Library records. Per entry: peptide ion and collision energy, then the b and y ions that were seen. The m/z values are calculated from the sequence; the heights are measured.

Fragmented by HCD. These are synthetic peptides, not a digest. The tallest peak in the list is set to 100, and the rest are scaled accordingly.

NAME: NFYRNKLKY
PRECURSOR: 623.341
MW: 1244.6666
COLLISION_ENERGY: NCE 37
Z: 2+
Peak	m/z	intensidade (%)	atribuição
1	182.081	9	y1
2	262.119	16	b2
3	310.176	41	y2
4	425.182	5	b3
5	468.756	19	b7 2+
6	532.804	4	b8 2+
7	581.283	16	b4
8	695.326	14	b5
9	821.499	8	y6
10	823.421	100	b6
11	936.505	45	b7
12	984.562	20	y7
13	1064.600	3	b8
14	1131.631	3	y8
//

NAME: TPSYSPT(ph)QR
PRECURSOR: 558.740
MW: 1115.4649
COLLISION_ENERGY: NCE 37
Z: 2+
Peak	m/z	intensidade (%)	atribuição
1	175.119	88	y1
2	199.108	100	b2
3	286.140	20	b3
4	303.178	55	y2
5	536.235	20	b5
6	668.276	30	y5
7	918.372	29	y7
//

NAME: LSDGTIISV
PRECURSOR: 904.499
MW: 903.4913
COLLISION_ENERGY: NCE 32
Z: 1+
Peak	m/z	intensidade (%)	atribuição
1	201.123	21	b2
2	205.118	17	y2
3	316.150	14	b3
4	318.202	5	y3
5	373.172	10	b4
6	431.286	2	y4
7	474.219	100	b5
8	587.304	69	b6
9	700.388	10	b7
10	787.420	2	b8
//

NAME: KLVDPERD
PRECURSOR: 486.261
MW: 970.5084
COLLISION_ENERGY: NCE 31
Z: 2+
Peak	m/z	intensidade (%)	atribuição
1	242.186	6	b2
2	290.146	3	y2
3	341.255	3	b3
4	456.282	7	b4
5	516.241	100	y4
6	631.268	18	y5
7	730.337	50	y6
8	843.421	36	y7
//

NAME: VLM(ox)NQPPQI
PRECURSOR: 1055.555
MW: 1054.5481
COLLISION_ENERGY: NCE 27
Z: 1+
Peak	m/z	intensidade (%)	atribuição
1	357.213	5	y3
2	360.195	2	b3
3	454.266	100	y4
4	474.238	2	b4
5	602.297	8	b5
6	699.349	4	b6
7	924.461	2	b8
//

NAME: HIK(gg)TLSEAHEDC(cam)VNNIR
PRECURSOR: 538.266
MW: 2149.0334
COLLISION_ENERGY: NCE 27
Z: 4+
Peak	m/z	intensidade (%)	atribuição
1	175.119	9	y1
2	247.148	2	b3 2+
3	251.150	11	b2
4	288.203	9	y2
5	297.672	2	b4 2+
6	354.214	15	b5 2+
7	397.730	2	b6 2+
8	402.246	29	y3
9	459.225	5	b11 3+
10	512.568	11	b12 3+
11	516.289	96	y4
12	566.299	4	b9 2+
13	578.762	8	y9 2+
14	594.336	8	b4
15	614.280	15	y10 2+
16	615.357	11	y5
17	630.820	4	b10 2+
18	633.971	3	y15 3+
19	678.802	14	y11 2+
20	688.334	24	b11 2+
21	722.318	100	y12 2+
22	768.349	87	b12 2+
23	775.388	6	y6
24	778.860	15	y13 2+
25	817.883	13	b13 2+
26	874.905	4	b14 2+
27	890.415	8	y7
28	1019.457	5	y8
//

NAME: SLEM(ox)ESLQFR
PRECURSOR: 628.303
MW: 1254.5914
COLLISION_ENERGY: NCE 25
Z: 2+
Peak	m/z	intensidade (%)	atribuição
1	175.119	19	y1
2	201.123	74	b2
3	322.187	81	y2
4	330.166	35	b3
5	450.246	68	y3
6	463.724	25	y7 2+
7	477.201	24	b4
8	528.245	100	y8 2+
9	563.330	42	y4
10	584.787	20	y9 2+
11	606.244	21	b5
12	650.362	88	y5
13	693.276	7	b6
14	779.405	83	y6
15	806.360	8	b7
16	926.440	89	y7
17	934.419	10	b8
18	1055.483	76	y8
19	1081.487	4	b9
//